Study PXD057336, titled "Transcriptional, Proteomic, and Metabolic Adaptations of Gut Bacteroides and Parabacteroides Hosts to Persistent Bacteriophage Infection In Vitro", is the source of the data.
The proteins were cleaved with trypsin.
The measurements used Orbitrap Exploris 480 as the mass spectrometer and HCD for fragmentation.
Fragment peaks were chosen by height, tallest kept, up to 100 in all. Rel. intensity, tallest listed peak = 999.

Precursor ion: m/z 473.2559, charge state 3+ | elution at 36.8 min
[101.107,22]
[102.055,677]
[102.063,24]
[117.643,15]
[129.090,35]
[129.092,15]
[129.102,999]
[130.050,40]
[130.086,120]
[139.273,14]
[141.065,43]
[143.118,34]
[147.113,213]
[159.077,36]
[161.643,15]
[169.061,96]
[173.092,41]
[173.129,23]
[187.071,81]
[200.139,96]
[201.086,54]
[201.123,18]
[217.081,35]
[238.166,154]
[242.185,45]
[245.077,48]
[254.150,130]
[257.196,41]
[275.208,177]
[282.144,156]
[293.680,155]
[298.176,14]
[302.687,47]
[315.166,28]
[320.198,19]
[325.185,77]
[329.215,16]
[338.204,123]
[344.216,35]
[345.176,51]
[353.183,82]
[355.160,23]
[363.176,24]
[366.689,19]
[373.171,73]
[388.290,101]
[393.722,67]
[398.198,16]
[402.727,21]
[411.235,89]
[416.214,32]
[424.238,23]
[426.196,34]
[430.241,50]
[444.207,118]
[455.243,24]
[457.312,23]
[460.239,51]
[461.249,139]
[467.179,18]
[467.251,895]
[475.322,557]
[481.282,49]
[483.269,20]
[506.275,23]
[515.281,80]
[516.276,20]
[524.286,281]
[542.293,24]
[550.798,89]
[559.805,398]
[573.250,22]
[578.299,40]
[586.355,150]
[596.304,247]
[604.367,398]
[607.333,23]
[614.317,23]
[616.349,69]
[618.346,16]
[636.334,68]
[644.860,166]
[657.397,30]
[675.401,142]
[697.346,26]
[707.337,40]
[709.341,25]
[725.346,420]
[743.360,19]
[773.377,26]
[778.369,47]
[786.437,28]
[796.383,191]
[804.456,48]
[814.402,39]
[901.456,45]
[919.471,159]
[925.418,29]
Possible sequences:
1) EGLAKDEAESLKK (confidence 99%)
Modifications: none
Calculated monoisotopic mass: 1416.7460 Da
Precursor error: -0.1 ppm
Explained intensity: 88%
Neutral mass: 1416.746 Da
Residues the ladder does not order: none
Peak annotations:
147.113 → y1
275.208 → y2
388.290 → y3
475.322 → y4
238.166 → y4²⁺
604.367 → y5
302.687 → y5²⁺
675.401 → y6
338.204 → y6²⁺
804.456 → y7
402.727 → y7²⁺
919.471 → y8
460.239 → y8²⁺
524.286 → y9²⁺
559.805 → y10²⁺
616.349 → y11²⁺
411.235 → y11³⁺
644.860 → y12²⁺
430.241 → y12³⁺
187.071 → b2
614.317 → b6
743.360 → b7
814.402 → b8
636.334 → b12²⁺
129.102 → y1-H2O
130.086 → y1-NH3
257.196 → y2-H2O
457.312 → y4-H2O
586.355 → y5-H2O
293.680 → y5-H2O²⁺
657.397 → y6-H2O
786.437 → y7-H2O
393.722 → y7-H2O²⁺
901.456 → y8-H2O
515.281 → y9-H2O²⁺
550.798 → y10-H2O²⁺
607.333 → y11-H2O²⁺
169.061 → b2-H2O
282.144 → b3-H2O
353.183 → b4-H2O
481.282 → b5-H2O
596.304 → b6-H2O
725.346 → b7-H2O
363.176 → b7-H2O²⁺
796.383 → b8-H2O
925.418 → b9-H2O
102.055 → a1
159.077 → a2
467.251 → p-H2O³⁺
173.092 → EA-CO internal
173.129 → SL-CO internal
200.139 → AK internal
201.086 → EA internal
201.123 → SL internal
217.081 → ES internal
242.185 → LK internal
245.077 → DE internal
315.166 → AKD internal
355.160 → KDE-H2O internal
373.171 → KDE internal
444.207 → AKDE internal
101.107 → immonium K